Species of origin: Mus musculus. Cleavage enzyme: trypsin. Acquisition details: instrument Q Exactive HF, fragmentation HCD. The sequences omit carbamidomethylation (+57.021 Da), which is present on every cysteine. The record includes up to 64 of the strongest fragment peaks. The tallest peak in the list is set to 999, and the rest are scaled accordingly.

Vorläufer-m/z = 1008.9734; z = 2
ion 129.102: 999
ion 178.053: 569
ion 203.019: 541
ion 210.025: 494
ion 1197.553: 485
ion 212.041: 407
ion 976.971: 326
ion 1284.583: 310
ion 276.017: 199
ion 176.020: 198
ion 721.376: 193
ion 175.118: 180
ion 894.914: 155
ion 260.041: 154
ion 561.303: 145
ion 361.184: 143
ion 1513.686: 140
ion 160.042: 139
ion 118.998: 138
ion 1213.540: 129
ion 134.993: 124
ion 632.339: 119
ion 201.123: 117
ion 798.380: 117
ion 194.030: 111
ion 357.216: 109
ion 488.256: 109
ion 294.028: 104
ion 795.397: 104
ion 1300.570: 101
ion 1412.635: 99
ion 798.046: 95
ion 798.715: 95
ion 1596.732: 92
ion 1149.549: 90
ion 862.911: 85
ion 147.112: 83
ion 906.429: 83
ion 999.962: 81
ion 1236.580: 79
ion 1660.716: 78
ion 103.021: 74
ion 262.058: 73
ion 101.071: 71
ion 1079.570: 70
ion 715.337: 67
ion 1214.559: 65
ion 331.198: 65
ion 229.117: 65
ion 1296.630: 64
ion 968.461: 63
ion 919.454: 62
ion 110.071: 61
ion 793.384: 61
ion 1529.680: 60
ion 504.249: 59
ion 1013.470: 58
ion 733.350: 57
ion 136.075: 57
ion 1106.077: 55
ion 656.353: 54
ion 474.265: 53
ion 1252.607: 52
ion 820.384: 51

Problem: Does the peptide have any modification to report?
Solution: Yes - oxidation on M4.

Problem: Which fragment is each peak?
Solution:
175.118 y1
361.184 y3
474.265 y4
561.303 y5
632.339 y6
795.397 y7
1013.470 y9
1197.553 y11
1284.583 y12
1412.635 y13
1513.686 y14
1660.716 y15
894.914 y16²⁺
229.117 b2
357.216 b3
504.249 b4
733.350 b6
820.384 b7
1596.732 y15-CH4SO
862.911 y16-CH4SO²⁺
715.337 b6-H2O
201.123 a2
976.971 p-CH4SO²⁺
999.962 p-H2O²⁺
101.071 imm(Q)
136.075 imm(Y)

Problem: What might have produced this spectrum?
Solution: DIKM[Oxidation]TQSPSSMYASLGER
Confidence: near certain, 99%

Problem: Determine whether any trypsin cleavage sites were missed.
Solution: 1 (after K3).

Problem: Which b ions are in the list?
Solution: b2, b3, b4, b6 and b7.

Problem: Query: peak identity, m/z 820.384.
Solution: You are looking at b7 at m/z 820.384, which corresponds to the first 7 residues (DIKMTQS), charge 1+.